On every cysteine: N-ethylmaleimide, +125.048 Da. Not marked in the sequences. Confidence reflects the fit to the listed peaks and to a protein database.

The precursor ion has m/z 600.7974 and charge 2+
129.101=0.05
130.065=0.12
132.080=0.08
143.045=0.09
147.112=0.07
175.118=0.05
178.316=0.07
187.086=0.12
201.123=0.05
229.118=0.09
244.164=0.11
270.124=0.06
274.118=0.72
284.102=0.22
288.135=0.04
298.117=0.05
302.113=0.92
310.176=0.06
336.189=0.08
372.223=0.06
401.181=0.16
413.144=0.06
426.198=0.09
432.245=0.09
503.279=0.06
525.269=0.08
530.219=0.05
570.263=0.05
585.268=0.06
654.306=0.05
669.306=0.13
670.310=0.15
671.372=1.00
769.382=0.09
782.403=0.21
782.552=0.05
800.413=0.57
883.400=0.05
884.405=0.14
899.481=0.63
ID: DWVEPAAGEVK, 0.99
Chemical formula: C54H81N13O18
Monoisotopic mass: 1199.5823 Da
Error: -1.7 ppm
Share of listed intensity explained: 75%
Backbone bonds with an ion: 6 of 10
Order not shown by the fragments: D1-W2, P5-A6, G8-V10
Peak identities: y1-H2O = 129.101; y1 = 147.112; VE-CO internal = 201.123; VE internal = 229.118; a2 = 274.118; b2-H2O = 284.102; b2 = 302.113; y7^2 = 336.189; b3 = 401.181; PAAGE internal = 426.198; y4 = 432.245; y5 = 503.279; PAAGEV internal = 525.269; b4 = 530.219; y7 = 671.372; y8-H2O = 782.403; y8 = 800.413; y9 = 899.481

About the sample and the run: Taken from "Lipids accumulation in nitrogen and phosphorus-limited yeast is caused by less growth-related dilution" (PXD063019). Organisms in this study: Yarrowia lipolytica and Rhodotorula toruloides. Experimental condition: strain: IFO0880; material: cells; method: label-free data-dependent acquisition, Orbitrap Fusion Lumos. Digestion of the proteins employed trypsin. Acquired with HCD fragmentation.